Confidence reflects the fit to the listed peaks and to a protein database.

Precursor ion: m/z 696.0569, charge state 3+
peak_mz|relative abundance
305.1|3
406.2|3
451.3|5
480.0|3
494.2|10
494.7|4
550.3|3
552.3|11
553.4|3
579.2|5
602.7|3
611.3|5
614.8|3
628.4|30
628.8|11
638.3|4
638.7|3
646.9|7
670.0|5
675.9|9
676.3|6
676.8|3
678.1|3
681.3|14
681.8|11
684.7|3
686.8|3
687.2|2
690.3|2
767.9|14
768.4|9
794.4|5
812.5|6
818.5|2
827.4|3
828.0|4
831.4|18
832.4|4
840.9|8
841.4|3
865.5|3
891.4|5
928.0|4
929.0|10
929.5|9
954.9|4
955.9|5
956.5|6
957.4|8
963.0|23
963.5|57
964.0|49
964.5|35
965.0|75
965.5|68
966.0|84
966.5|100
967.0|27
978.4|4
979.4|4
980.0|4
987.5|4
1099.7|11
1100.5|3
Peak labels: 406.2 b1, 451.3 y1, 494.2 b5++, 552.3 y2, 611.3 b7++, 628.4 y8++, 646.9 b8++, 681.3 y3, 767.9 b10++ or y10++, 794.4 y4, 818.5 b11++, 831.4 b4, 832.4 b4 13C, 865.5 y5, 987.5 b5, 1099.7 y7
Candidates, best first:
- [+304.2071]-TFYDRPHAIETK[+304.2071] (0.99)
Mods: a TMTpro tag on the N-terminus and a TMTpro tag on K12; Molecular formula: C83[13C]14H150N20[15N]4O26; Mass error: -0.7 ppm; Explained intensity: 17%; Bond coverage: 8 of 11; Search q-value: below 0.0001; Protein: YbjN domain-containing protein (KY5_4245, A0A291QCS2); Protein positions: 79-90; Protein's organism: Streptomyces formicae; Residues the ladder does not order: F2-D4, P6-H7

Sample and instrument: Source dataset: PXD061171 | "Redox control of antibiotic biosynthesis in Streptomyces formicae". The sample is from Streptomyces formicae. Sample details: material: whole-cell biomass; medium: SFM agar; time: 5 days growth. The protein sample was treated with trypsin for digestion. Mass spectrometer Orbitrap Eclipse, fragmentation CID. The fragment scans are low resolution (about ±0.5 m/z).